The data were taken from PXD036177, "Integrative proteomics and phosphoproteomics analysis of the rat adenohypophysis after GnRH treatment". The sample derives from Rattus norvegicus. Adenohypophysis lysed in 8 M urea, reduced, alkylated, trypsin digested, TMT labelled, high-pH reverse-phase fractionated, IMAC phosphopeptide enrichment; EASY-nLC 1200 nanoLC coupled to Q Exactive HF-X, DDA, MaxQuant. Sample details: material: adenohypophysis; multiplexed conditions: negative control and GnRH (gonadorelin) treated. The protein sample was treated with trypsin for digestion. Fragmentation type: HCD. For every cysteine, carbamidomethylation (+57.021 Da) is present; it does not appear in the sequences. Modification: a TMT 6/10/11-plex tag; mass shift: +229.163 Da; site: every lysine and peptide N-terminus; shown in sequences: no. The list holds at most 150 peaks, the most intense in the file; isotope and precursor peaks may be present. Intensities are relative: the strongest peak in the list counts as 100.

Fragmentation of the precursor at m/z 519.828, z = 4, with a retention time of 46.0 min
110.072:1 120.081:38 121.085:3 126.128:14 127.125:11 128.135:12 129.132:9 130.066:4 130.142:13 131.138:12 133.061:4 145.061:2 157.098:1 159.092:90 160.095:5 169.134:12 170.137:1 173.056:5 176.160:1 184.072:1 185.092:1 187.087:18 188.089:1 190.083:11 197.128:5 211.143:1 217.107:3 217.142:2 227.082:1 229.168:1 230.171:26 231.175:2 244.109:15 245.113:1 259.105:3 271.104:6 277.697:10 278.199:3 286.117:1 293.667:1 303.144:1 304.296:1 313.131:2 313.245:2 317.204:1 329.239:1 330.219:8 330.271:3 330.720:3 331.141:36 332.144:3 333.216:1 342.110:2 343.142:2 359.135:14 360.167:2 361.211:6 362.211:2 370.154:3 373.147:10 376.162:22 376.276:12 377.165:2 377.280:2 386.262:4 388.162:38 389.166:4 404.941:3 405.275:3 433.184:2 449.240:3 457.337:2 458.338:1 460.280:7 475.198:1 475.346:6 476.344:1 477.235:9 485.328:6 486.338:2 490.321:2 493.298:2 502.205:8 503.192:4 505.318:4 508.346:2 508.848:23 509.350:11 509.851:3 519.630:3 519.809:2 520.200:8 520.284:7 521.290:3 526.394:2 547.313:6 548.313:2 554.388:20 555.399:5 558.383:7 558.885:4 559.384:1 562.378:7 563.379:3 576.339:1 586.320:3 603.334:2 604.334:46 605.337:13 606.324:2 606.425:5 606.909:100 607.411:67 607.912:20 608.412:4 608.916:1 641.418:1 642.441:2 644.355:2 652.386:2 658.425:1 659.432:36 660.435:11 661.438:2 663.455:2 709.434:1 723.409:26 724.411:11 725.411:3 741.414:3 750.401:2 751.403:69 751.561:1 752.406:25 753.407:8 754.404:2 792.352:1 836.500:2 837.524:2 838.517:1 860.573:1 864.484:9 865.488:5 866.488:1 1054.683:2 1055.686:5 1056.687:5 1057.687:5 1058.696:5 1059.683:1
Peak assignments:
- 606.909: y7^2+
- 751.403: b5
- 607.411: y7^2+ iso1
- 604.334: b4
- 120.081: imm. F
- 659.432: y4
- 723.409: a5
- 230.171: cleaved tag
- 752.406: b5 iso1
- 508.848: y5^2+
- 554.388: internal-PVK
- 607.912: y7^2+ iso2
- 126.128: tag reporter
- 130.142: tag reporter
- 605.337: b4 iso1
- 169.134: internal-PV-CO
- 376.276: y1
- 131.138: tag reporter
- 128.135: tag reporter
- 660.435: y4 iso1
- 127.125: tag reporter
- 509.350: y5^2+ iso1
- 724.411: a5 iso1
- 129.132: tag reporter
- 864.484: b6
- 330.219: y4^2+
- 753.407: b5 iso2
- 562.378: y3
- 460.280: b2
- 558.383: y6^2+
- 361.211: b1
- 475.346: y2
- 547.313: b3
- 197.128: internal-PV
- 865.488: b6 iso1
- 608.412: y7^2+ iso3
- 558.885: y6^2+ iso1
- 121.085: imm. F iso1
- 725.411: a5 iso2
- 404.941: y7^3+
- 330.720: y4^2+ iso1
- 586.320: b4-H2O
- 405.275: y7^3+ iso1
- 509.851: y5^2+ iso2
- 563.379: y3 iso1
- 231.175: cleaved tag iso1
- 377.280: y1 iso1
- 145.061: internal-SG
- 661.438: y4 iso2
- 754.404: b5 iso3
- 457.337: y2-H2O
- 362.211: b1 iso1
- 663.455: y8^2+
- 548.313: b3 iso1
- 185.092: internal-PS
- 866.488: b6 iso2
- 576.339: a4
- 157.098: internal-PS-CO
- 170.137: internal-PV-CO iso1
- 709.434: b9^2+
- 641.418: y4-H2O
- 333.216: a1
- 559.384: y6^2+ iso2
- 211.143: internal-IP
- 458.338: y2-H2O iso1
Possible identities: {"MVSGFIPVKPSVK": "99%"}
Chemical formula: C89[13C]12H169N18[15N]3O22S
Intensity explained: 62%
Bonds covered: 12 of 12
Residues the ladder does not order: none